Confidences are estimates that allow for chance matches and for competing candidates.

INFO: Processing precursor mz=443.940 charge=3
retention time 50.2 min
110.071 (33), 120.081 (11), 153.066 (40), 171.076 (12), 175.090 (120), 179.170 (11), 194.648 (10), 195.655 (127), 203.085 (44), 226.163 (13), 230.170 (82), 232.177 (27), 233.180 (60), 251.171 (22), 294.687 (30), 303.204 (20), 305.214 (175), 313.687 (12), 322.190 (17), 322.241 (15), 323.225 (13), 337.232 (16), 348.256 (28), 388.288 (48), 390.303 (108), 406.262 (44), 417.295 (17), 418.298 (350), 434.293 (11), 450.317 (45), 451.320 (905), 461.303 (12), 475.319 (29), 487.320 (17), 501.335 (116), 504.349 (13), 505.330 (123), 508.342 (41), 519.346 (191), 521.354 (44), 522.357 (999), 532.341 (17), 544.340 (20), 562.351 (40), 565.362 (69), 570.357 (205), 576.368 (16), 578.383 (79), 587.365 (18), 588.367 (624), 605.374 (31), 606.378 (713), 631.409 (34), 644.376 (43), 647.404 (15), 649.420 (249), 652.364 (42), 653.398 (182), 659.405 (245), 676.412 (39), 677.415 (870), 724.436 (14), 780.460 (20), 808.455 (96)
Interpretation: [TMTpro]-ITSAMAK[TMTpro]
Match probability: 0.99
Modified residues: a TMTpro tag on the N-terminus and a TMTpro tag on K7; Matched intensity: 81%; Cleavages seen: 6 of 6; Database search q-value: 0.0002; Stretches of unproven order: none
Annotation:
451.320 → y1
226.163 → y1^2
522.357 → y2
653.398 → y3
724.436 → y4
418.298 → b1
519.346 → b2
606.378 → b3
677.415 → b4
808.455 → b5
434.293 → y1-NH3
504.349 → y2-H2O
505.330 → y2-NH3
501.335 → b2-H2O
588.367 → b3-H2O
659.405 → b4-H2O
390.303 → a1
578.383 → a3
649.420 → a4
780.460 → a5
175.090 → int. AM-CO
203.085 → int. AM
305.214 → intact tag

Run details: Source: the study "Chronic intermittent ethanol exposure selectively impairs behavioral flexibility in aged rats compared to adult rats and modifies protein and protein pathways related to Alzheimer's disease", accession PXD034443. Organism(s): Rattus norvegicus. Experimental condition: material: hippocampus; time: aged (70 weeks old at start); tmt mix: ethanol gavage and water gavage rats; fraction: 16. Proteolysis was carried out with trypsin. MS instrument: Q Exactive HF.